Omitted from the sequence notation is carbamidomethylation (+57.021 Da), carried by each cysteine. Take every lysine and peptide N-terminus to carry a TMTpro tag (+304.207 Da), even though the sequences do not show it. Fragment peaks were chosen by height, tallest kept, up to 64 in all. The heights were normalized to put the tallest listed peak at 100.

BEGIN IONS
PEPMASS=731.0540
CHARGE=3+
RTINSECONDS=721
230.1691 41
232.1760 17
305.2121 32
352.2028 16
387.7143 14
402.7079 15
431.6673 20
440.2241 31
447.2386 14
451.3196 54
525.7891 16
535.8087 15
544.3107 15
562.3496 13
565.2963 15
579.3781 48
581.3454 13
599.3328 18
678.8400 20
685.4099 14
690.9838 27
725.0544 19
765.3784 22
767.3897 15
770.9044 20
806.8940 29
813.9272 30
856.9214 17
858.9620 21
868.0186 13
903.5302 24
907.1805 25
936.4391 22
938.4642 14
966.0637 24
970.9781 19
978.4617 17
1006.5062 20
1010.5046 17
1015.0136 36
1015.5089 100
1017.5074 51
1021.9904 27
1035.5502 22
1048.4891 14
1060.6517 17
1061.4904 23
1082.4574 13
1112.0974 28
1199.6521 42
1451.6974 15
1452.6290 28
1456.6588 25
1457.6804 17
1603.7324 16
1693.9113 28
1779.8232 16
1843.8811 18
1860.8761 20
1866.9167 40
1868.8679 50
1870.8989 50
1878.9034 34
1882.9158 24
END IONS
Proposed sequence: MEAENLEQLIDQK plus a sodium ion in place of a proton (+21.982 Da), site not determined
How sure: high
Protein: Laminin subunit gamma-1 (LAMC1, P11047); Precursor neutral mass: 2190.140 Da
Identified fragments:
305.2121 cleaved tag
451.3196 y1
535.8087 y6++
562.3496 y2-NH3
565.2963 b2
579.3781 y2
725.0544 precursor-H2O+++
765.3784 b4
813.9272 y11++
1199.6521 y7

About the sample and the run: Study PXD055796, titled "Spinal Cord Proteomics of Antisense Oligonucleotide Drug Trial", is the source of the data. Species sampled: Homo sapiens. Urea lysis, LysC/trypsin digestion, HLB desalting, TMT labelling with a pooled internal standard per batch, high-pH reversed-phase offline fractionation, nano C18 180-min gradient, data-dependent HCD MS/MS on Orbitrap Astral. Sample conditions: run type: fraction series; material: spinal cord tissue; extract: high-pH reversed-phase peptide fraction; fraction: 62. Cleavage enzyme: trypsin. Note that the data were acquired on Orbitrap Astral with HCD fragmentation.